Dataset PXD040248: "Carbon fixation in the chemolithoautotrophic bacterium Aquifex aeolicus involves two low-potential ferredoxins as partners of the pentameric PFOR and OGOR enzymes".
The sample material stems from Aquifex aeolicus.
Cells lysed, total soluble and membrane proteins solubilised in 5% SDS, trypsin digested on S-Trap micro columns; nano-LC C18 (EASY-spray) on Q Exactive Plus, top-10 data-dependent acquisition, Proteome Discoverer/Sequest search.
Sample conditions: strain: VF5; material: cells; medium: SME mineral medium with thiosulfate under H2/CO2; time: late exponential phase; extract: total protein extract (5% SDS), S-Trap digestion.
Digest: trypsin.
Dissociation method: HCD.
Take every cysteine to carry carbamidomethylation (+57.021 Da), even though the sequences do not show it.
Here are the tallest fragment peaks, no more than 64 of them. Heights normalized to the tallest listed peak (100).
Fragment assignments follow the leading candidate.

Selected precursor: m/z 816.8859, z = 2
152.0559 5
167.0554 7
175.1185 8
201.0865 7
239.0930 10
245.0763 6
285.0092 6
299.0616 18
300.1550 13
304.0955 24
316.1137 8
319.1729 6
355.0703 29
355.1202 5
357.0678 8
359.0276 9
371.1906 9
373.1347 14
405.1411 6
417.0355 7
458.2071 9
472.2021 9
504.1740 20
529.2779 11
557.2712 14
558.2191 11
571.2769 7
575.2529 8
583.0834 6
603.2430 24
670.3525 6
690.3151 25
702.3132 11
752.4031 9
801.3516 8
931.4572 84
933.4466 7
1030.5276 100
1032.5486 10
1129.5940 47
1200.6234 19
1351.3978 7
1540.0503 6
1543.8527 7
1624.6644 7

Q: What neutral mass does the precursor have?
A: 1631.757 Da; that is (m/z − 1.00728) times 2.

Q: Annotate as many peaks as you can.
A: 175.1185 is y1 +R, 319.1729 is y3 +GS, 690.3151 is y6 +NQE, 931.4572 is y8 +IQ, 1030.5276 is y9 +V, 1129.5940 is y10 +V, 1200.6234 is y11 +A, 304.0955 is b3 +MGD, 504.1740 is b5 +EA, 603.2430 is b6 +V, 702.3132 is b7 +V, 801.3516 is y7-NH3, 201.0865 is int(EA), 245.0763 is int(DE), 300.1550 is int(EAV), 316.1137 is int(DEA), 373.1347 is int(GDEA)

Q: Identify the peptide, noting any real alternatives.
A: MGDEAVVIQNQEGSR, very high

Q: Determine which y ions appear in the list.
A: y1, y3, y6, y8, y9, y10 and y11.

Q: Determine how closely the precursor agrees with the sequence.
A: theoretical_mz=816.8859; error=-0.1 ppm.